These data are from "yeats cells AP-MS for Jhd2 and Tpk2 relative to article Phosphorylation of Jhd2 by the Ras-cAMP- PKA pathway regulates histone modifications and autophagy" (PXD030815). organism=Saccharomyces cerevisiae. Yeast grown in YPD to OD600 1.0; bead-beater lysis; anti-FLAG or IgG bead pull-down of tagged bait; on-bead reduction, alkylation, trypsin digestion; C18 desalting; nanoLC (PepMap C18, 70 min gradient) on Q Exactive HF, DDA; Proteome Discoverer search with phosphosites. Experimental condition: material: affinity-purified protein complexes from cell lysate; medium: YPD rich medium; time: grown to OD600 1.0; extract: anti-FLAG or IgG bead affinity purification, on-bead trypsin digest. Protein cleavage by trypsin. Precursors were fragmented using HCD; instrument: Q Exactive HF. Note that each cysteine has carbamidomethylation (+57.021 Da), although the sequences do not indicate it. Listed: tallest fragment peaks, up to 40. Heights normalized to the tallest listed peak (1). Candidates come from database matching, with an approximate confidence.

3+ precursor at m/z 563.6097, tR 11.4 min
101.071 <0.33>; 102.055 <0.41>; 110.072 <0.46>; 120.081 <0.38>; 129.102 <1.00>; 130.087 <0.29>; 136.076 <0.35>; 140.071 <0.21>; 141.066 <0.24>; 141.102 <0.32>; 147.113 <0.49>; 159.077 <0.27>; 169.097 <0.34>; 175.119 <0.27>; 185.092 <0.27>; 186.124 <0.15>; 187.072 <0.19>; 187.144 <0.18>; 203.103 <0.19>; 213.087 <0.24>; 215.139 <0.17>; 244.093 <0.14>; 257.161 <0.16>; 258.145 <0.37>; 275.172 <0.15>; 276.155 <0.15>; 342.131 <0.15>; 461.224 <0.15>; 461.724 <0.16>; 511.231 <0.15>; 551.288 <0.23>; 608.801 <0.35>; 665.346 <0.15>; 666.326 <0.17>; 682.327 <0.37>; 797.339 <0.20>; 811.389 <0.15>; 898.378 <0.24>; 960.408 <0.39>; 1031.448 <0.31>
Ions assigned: y1 147.113, y2 275.172, y4 551.288, y10^2 608.801, y11^2 665.346, y1-18 129.102, y1-17 130.087, y2-18 257.161, y2-17 258.145, b2-18 213.087, b3-18 342.131, b9-18^2 511.231, a1 102.055, a2 203.103, immonium Q 101.071, immonium H 110.072, immonium F 120.081
Candidates:
* ETEIGKEDHVFEQK [0.90]
Formula: C73H113N19O27
Monoisotopic mass: 1687.8053 Da
Mass error: +1.1 ppm
Bond coverage: 5 of 13
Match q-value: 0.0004
Protein: Uncharacterized protein YFR016C (YFR016C, P43597)
Location: 382-395
Protein's organism: Saccharomyces cerevisiae